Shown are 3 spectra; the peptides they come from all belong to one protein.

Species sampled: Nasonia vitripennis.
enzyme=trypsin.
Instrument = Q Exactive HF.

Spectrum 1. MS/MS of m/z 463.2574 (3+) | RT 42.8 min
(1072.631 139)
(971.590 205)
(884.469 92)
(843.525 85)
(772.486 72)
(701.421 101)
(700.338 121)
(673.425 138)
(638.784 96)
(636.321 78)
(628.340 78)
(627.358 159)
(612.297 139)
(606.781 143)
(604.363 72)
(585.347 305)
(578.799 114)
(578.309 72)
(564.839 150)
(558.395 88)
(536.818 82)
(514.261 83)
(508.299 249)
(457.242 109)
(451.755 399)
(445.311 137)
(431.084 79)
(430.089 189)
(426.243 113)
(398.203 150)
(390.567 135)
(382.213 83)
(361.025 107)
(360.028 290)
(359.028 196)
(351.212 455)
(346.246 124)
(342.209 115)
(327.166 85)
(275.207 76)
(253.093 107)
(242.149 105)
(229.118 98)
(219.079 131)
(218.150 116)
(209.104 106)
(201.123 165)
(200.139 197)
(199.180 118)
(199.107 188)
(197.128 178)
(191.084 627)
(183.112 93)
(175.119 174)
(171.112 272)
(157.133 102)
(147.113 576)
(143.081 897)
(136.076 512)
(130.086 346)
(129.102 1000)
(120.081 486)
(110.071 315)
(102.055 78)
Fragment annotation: y1-H2O = 129.10, y1-NH3 = 130.09, y1 = 147.11, a2 = 191.08, b2 = 219.08, int. AAV = 242.15, y2 = 275.21, int. PTGA = 327.17, y3 = 346.25, y12³⁺ = 390.57, int. PTGAA = 398.20, y4 = 445.31, y11²⁺ = 536.82, y5 = 558.40, y12²⁺ = 585.35, y6 = 673.43, y7 = 772.49, y8 = 843.53, y10 = 971.59, y11 = 1072.63
Peptide call: SMPTGAAVDLVAKK, probability 0.99

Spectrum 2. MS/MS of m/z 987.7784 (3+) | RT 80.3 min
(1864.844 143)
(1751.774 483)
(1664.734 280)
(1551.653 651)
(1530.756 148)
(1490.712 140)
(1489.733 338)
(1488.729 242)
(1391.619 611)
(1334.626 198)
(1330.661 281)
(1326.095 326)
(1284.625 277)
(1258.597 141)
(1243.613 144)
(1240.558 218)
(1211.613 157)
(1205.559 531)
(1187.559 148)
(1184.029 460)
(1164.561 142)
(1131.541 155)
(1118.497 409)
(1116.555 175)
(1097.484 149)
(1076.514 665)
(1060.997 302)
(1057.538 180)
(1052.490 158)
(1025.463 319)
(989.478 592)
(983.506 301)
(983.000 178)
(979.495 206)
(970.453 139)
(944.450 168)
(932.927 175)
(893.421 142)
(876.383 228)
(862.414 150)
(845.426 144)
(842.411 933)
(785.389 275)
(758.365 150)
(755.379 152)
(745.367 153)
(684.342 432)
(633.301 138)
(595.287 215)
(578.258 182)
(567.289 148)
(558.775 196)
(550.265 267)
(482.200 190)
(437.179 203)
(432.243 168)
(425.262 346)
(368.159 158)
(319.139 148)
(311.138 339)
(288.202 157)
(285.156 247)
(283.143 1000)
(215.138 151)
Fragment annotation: a2 = 283.14, int. GNL = 285.16, y2 = 288.20, b2 = 311.14, int. FGN = 319.14, b3 = 368.16, y3 = 425.26, b4 = 482.20, a5 = 567.29, b5-NH3 = 578.26, b5 = 595.29, y6 = 684.34, y7 = 785.39, y8 = 842.41, y16²⁺ = 876.38, y17²⁺ = 932.93, y9 = 989.48, y19²⁺ = 1025.46, y20²⁺ = 1061.00, y10 = 1076.51, b10 = 1097.48, y21²⁺ = 1118.50, y22²⁺ = 1184.03, y11-H2O = 1187.56, y11 = 1205.56, y23²⁺ = 1240.56, y25²⁺ = 1326.10, y13 = 1391.62, y14 = 1551.65, y15 = 1664.73, y16 = 1751.77, y17 = 1864.84
Peptide call: YFGNLMDAGQLSLC(cam)GEESFGTGSDHIR, probability 0.99

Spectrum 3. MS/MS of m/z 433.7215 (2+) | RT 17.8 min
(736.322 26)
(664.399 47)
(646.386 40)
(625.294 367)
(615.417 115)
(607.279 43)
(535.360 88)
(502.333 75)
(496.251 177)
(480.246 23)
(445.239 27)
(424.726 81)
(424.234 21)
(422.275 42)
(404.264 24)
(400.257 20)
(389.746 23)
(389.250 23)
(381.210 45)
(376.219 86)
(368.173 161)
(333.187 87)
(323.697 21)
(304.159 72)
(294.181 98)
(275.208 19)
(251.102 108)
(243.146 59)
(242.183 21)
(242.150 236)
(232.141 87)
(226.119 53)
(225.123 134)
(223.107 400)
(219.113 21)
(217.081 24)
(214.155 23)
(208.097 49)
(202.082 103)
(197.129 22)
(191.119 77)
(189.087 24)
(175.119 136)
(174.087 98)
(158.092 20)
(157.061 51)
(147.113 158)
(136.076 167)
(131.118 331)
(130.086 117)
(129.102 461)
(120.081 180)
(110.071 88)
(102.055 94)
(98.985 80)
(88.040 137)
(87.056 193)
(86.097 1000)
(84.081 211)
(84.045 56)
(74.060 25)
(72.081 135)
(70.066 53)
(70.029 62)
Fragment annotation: Imm-T = 74.06, Imm-E-H2O = 84.05, Imm-L/I = 86.10, Imm-E = 102.06, Imm-Y = 136.08, y1-NH3 = 158.09, y1 = 175.12, a2 = 214.16, b2-NH3 = 225.12, y2 = 232.14, b2 = 242.15, y3 = 333.19, y6-H2O²⁺ = 368.17, y4 = 496.25, y5-H2O = 607.28, y5 = 625.29, y6-NH3 = 736.32
Peptide call: LQEYTGR, probability 0.99

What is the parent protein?
phosphoglucomutase (alpha-D-glucose-1,6-bisphosphate-dependent) (100124235, A0A7M7LMW8).

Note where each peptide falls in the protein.
SMPTGAAVDLVAKK (335-348), YFGNLMDAGQLSLCGEESFGTGSDHIR (362-388), LQEYTGR (550-556).

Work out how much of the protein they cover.
9% of the sequence (48 out of 563 residues).